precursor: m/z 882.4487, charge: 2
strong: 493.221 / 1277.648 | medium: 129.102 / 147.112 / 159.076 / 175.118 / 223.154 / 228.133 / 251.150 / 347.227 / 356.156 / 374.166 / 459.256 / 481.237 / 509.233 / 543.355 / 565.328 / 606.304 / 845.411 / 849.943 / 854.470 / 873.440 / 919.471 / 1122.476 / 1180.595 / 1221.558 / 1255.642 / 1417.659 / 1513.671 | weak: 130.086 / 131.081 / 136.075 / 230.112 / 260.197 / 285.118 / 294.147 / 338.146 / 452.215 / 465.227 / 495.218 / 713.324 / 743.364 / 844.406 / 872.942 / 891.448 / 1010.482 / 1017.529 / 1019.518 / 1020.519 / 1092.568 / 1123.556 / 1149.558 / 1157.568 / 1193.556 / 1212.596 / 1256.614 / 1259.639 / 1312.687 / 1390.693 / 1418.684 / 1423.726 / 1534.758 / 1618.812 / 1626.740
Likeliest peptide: SAASGIPYHSEVPVSLK and a sodium ion in place of a proton (+21.982 Da), position not fixed by the fragments (probable)
Organism: Mus musculus
Neutral mass: 1762.883 Da
Fragment annotation: {"147.112": "y1", "260.197": "y2", "347.227": "y3", "543.355": "y5", "1017.529": "y9", "1180.595": "y10", "1277.648": "y11", "159.076": "b2", "230.112": "b3", "374.166": "b5", "1122.476": "b11", "1221.558": "b12", "1417.659": "b14", "129.102": "y1-H2O", "130.086": "y1-NH3", "1259.639": "y11-H2O", "356.156": "b5-H2O", "131.081": "a2", "1193.556": "a12", "873.440": "precursor-H2O^2", "136.075": "imm(Y)"}

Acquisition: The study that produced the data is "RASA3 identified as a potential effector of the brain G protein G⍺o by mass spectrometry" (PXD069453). The sample was taken from Mus musculus. Recorded for this sample: material: whole brain lysate immunoprecipitate; treatment: anti-Gαo IP, GTPγS; dose: 100 µM nucleotide; extract: gel plug in-gel tryptic digest. Digested with trypsin. Data were collected on Q Exactive Plus.